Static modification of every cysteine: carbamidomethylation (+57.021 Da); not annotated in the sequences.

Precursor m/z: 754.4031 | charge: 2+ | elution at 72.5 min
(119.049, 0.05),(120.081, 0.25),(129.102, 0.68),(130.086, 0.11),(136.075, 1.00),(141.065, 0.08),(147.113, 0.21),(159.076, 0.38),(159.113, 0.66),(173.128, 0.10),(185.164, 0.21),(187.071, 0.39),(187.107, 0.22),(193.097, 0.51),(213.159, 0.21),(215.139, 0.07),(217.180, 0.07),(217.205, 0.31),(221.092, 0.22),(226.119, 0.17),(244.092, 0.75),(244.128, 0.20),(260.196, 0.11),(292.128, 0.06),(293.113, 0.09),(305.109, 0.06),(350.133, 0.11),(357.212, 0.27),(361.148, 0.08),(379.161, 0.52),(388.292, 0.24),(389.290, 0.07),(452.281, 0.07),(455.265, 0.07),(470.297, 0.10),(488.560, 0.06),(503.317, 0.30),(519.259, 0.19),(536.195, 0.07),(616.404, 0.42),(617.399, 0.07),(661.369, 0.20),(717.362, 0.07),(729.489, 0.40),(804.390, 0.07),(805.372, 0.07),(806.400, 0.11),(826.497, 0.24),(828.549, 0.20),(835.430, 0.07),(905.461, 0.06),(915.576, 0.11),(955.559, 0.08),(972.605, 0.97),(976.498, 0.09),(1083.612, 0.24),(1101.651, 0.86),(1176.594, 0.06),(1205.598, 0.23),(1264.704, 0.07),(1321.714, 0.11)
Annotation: y1 +K (147.113) | y2 +L (260.196) | y3 +K (388.292) | y4 +D (503.317) | y5 +I (616.404) | y6 +I (729.489) | y7 +V (828.549) | y8 +S (915.576) | y9 +G (972.605) | y10 +E (1101.651) | y11 +Y (1264.704) | y12 +G (1321.714) | y12^2 (661.369) | b2 +N(deam)A (187.071) | b3 +G (244.092) | b5 +YE (536.195) | y1-H2O (129.102) | y1-NH3 (130.086) | a2 (159.076) | SV-CO internal (159.113) | VI-CO internal (185.164) | SV internal (187.107) | GY-CO internal (193.097) | VI internal (213.159) | GY internal (221.092) | DK internal (244.128) | AGY internal (292.128) | YE internal (293.113) | GYE internal (350.133) | IDK internal (357.212) | IIDK internal (470.297) | immonium Y (136.075)
Potential peptides:
1. N(deam)AGYEGSVIIDKLK, probability 0.95
Theoretical neutral mass: 1506.7930 Da
Precursor mass error: -0.9 ppm
Explained intensity: 74%
Bonds covered: 12 of 13
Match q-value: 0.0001
Source protein: Chaperonin GroEL (groEL, Q8CWW6)
Position in protein: 454-467
Residues whose order the peaks leave open: N1-A2

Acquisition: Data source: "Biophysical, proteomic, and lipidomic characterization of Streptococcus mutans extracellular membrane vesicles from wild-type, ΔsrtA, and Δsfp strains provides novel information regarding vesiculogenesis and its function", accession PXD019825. Sample source (organism): Streptococcus mutans serotype C. Streptococcus mutans wild type and deletion mutants of sortase A and the 4'-phosphopantetheinyl transferase Sfp were compared. These runs are the proteomes of cytoplasmic membrane preparations from each strain. The design tests how the gene deletions change the membrane proteome. The sample: material: cytoplasmic membrane; medium: Terleckyj defined medium; genotype: srtA deletion. Cleaved with trypsin. Data were collected on Q Exactive HF.